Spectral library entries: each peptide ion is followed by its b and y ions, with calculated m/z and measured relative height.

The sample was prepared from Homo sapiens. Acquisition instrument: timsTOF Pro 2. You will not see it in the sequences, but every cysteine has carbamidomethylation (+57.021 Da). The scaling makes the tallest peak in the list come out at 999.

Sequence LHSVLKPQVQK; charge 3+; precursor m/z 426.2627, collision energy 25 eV
- productMz:251.15 int:628 id:b2
- productMz:275.17 int:484 id:y2
- productMz:300.18 int:795 id:y5 2+
- productMz:338.18 int:477 id:b3
- productMz:364.23 int:447 id:y6 2+
- productMz:374.24 int:288 id:y3
- productMz:388.24 int:333 id:b7 2+
- productMz:437.25 int:522 id:b4
- productMz:452.27 int:379 id:b8 2+
- productMz:470.30 int:991 id:y8 2+
- productMz:501.81 int:325 id:b9 2+
- productMz:502.30 int:545 id:y4
- productMz:513.82 int:999 id:y9 2+
- productMz:550.33 int:76 id:b5
- productMz:565.84 int:416 id:b10 2+
- productMz:582.35 int:348 id:y10 2+
- productMz:599.35 int:772 id:y5
- productMz:678.43 int:469 id:b6
- productMz:727.45 int:295 id:y6
- productMz:840.53 int:757 id:y7
- productMz:939.60 int:492 id:y8
- productMz:1002.61 int:197 id:b9
- productMz:1026.63 int:83 id:y9

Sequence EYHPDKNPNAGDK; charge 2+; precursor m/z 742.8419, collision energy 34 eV
- productMz:319.16 int:316 id:y3
- productMz:430.17 int:640 id:b3
- productMz:504.24 int:589 id:y5
- productMz:527.22 int:666 id:b4
- productMz:601.29 int:188 id:y6
- productMz:642.25 int:487 id:b5
- productMz:715.34 int:213 id:y7
- productMz:770.35 int:401 id:b6
- productMz:843.43 int:333 id:y8
- productMz:884.39 int:316 id:b7
- productMz:1055.51 int:999 id:y10
- productMz:1166.52 int:145 id:b10
- productMz:1223.54 int:401 id:b11

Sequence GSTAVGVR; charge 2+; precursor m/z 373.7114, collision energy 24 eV
- productMz:246.11 int:178 id:b3
- productMz:317.15 int:248 id:b4
- productMz:331.21 int:804 id:y3
- productMz:430.28 int:830 id:y4
- productMz:473.24 int:181 id:b6
- productMz:501.31 int:999 id:y5
- productMz:572.30 int:149 id:b7
- productMz:602.36 int:425 id:y6

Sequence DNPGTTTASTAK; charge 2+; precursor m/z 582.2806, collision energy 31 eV
- productMz:319.20 int:765 id:y3
- productMz:384.15 int:905 id:b4
- productMz:477.27 int:484 id:y5
- productMz:485.20 int:859 id:b5
- productMz:578.31 int:968 id:y6
- productMz:679.36 int:968 id:y7
- productMz:780.41 int:999 id:y8
- productMz:837.43 int:702 id:y9
- productMz:934.48 int:890 id:y10

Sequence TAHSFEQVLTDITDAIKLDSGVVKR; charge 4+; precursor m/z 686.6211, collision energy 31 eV
- productMz:310.15 int:584 id:b3
- productMz:401.18 int:704 id:b7 2+
- productMz:450.71 int:377 id:b8 2+
- productMz:501.31 int:427 id:y9 2+
- productMz:507.26 int:264 id:b9 2+
- productMz:544.25 int:63 id:b5
- productMz:557.78 int:440 id:b10 2+
- productMz:557.85 int:521 id:y10 2+
- productMz:593.37 int:459 id:y11 2+
- productMz:615.29 int:490 id:b11 2+
- productMz:645.40 int:521 id:y6
- productMz:650.88 int:578 id:y12 2+
- productMz:671.84 int:434 id:b12 2+
- productMz:673.29 int:339 id:b6
- productMz:701.41 int:547 id:y13 2+
- productMz:757.95 int:333 id:y14 2+
- productMz:760.43 int:333 id:y7
- productMz:801.35 int:232 id:b7
- productMz:815.46 int:999 id:y15 2+
- productMz:865.99 int:993 id:y16 2+
- productMz:873.52 int:182 id:y8
- productMz:900.42 int:226 id:b8
- productMz:922.53 int:371 id:y17 2+
- productMz:1001.61 int:390 id:y9
- productMz:1013.51 int:132 id:b9
- productMz:1114.55 int:163 id:b10

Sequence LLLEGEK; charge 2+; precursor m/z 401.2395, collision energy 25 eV
- productMz:227.18 int:194 id:b2
- productMz:276.16 int:175 id:y2
- productMz:333.18 int:116 id:y3
- productMz:462.22 int:364 id:y4
- productMz:575.30 int:999 id:y5
- productMz:688.39 int:250 id:y6

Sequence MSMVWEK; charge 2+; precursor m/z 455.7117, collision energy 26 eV
- productMz:219.08 int:101 id:b2
- productMz:276.16 int:94 id:y2
- productMz:350.12 int:75 id:b3
- productMz:449.19 int:72 id:b4
- productMz:462.23 int:235 id:y3
- productMz:561.30 int:395 id:y4
- productMz:635.27 int:41 id:b5
- productMz:692.34 int:472 id:y5
- productMz:764.31 int:34 id:b6
- productMz:779.38 int:999 id:y6